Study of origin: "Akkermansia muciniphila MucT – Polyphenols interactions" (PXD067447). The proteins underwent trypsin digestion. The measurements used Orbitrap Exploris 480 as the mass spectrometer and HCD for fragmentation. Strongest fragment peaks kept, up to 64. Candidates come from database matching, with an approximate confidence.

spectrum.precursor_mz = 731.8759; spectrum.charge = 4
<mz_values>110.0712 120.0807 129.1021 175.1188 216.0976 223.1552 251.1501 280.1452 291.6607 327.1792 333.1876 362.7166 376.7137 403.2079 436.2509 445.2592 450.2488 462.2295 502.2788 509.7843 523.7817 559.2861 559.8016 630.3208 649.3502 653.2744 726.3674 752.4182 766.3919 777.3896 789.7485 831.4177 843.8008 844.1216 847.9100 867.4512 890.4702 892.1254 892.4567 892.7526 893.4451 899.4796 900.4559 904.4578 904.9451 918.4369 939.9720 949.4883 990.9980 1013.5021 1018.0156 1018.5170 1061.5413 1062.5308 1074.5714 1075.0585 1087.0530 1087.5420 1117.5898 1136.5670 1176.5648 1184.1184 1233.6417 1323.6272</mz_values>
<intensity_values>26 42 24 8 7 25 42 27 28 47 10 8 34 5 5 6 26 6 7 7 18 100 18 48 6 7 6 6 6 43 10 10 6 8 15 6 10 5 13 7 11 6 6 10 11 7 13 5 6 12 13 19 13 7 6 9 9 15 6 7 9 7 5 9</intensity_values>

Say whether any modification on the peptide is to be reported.
None to report.

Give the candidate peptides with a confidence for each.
{"HLPPHAVFFALGGEKFDGNLFAPEASR": "99%"}

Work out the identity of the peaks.
110.07 -> immonium H, 120.08 -> immonium F, 175.12 -> y1, 223.16 -> a2, 251.15 -> b2, 280.15 -> y5++, 291.66 -> b5++, 327.18 -> b6++, 333.19 -> y3, 376.71 -> b7++, 403.21 -> int. PPHA, 445.26 -> b4, 450.25 -> b8++, 462.23 -> y4, 502.28 -> int. PPHAV, 523.78 -> b9++, 559.29 -> y5, 630.32 -> y6, 649.35 -> int. PPHAVF, 726.37 -> y13++, 752.42 -> b7, 777.39 -> y7, 847.91 -> y16++, 890.47 -> y8, 892.13 -> y25+++, 892.46 -> y25+++ 13C, 899.48 -> b8, 904.46 -> y17++, 939.97 -> y18++, 1013.50 -> y19++, 1018.02 -> b19++, 1018.52 -> b19++ 13C, 1061.54 -> y10, 1087.05 -> y20++, 1117.59 -> b10, 1136.57 -> y21++, 1176.56 -> y11, 1323.63 -> y12